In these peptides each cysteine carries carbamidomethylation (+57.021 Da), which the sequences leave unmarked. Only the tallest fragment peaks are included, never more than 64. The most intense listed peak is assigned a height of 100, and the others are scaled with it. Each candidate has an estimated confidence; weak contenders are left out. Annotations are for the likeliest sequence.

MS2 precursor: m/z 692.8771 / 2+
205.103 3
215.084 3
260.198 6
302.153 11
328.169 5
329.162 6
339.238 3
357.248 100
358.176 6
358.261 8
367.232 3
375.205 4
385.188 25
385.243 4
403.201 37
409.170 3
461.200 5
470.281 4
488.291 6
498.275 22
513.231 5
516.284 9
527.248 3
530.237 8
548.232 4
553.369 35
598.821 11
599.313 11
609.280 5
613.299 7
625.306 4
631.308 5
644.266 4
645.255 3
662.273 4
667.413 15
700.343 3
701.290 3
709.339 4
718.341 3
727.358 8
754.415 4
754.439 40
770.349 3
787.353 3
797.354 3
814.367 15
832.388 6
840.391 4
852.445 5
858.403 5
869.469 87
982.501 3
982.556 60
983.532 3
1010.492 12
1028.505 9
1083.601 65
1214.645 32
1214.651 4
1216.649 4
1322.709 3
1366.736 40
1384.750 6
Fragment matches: y2 +IK at 260.198 | y3 +P at 357.248 | y5 +PV at 553.369 | y6 +N at 667.413 | y7 +S at 754.439 | y8 +D at 869.469 | y9 +L at 982.556 | y10 +T at 1083.601 | y11 +M at 1214.645 | b3 +GLM at 302.153 | b4 +T at 403.201 | b5 +L at 516.284 | b6 +D at 631.308 | b7 +S at 718.341 | b8 +N at 832.388 | b10 +PV at 1028.505 | y3-H2O at 339.238 | y8-NH3 at 852.445 | y11-H2O²⁺ at 598.821 | y11-NH3²⁺ at 599.313 | b4-H2O at 385.188 | b5-H2O at 498.275 | b6-H2O at 613.299 | b8-H2O at 814.367 | b10-H2O at 1010.492 | a4 at 375.205 | a5 at 488.291 | precursor at 1384.750
First choice: GLMTLDSNPVPIK
How sure: 99%
PTMs: none
Elemental formula: C61H105N15O19S
Precursor error: -2.6 ppm
Bond coverage: 9 of 12
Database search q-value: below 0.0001
Taxon: Akkermansia muciniphila
Neutral mass: 1383.740 Da

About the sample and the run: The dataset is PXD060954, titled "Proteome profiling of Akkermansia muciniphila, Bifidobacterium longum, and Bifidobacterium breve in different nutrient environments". The sample derives from Akkermansia muciniphila ATCC BAA-835. Sample conditions: strain: ATCC BAA-835; treatment: monoculture; medium: BHI base medium; material: cell pellet; time: 24 h. The protease used was trypsin. Data were collected on timsTOF Pro.